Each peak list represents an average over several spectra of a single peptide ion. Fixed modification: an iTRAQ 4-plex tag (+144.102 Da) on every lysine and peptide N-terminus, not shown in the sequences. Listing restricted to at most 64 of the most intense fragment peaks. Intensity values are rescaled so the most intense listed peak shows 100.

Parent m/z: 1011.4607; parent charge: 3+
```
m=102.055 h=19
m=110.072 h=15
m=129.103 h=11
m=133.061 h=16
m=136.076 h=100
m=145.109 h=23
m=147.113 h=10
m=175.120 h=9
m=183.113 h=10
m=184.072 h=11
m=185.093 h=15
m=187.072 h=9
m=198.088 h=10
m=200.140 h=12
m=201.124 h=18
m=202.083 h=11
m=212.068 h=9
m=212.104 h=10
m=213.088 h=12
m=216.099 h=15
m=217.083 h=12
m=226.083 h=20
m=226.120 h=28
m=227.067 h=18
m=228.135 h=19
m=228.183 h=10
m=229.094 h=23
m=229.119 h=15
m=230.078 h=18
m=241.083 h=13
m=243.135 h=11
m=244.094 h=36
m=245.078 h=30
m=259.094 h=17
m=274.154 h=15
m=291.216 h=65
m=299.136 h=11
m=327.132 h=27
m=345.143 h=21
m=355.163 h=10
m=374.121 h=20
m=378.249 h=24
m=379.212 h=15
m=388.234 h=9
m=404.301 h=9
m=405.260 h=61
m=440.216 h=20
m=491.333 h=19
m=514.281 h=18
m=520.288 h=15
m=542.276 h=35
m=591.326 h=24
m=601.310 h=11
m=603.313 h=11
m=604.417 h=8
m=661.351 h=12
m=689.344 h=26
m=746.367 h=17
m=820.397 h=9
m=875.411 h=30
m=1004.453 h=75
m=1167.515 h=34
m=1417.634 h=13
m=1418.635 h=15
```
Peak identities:
102.055 imm. E
136.076 imm. Y
145.109 whole tag
183.113 int VT-H2O
187.072 int GE
201.124 int VT
202.083 int ND-CO
216.099 int EN-CO
226.083 int EN-H2O
226.120 int PQ
229.094 int NN
230.078 int ND
241.083 int EE-H2O
244.094 int EN
259.094 int EE
291.216 y1
299.136 int YY-CO
327.132 int YY
355.163 int PQE
379.212 b2
388.234 y2-NH3
405.260 y2
514.281 a3
520.288 y3
542.276 b3
591.326 y4
661.351 a4
689.344 b4
746.367 b5
820.397 y6
875.411 b6
1004.453 b7
1167.515 b8
1417.634 y11
1418.635 y11 M+1
Top hit: AYYFGEEYFVTTPQEENNDADNK
Confidence in the match: confident
Other candidates: none in contention
Modified residues: only the fixed ones

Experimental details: The sample analysed here came from Plasmodium falciparum. Ions fragmented via HCD.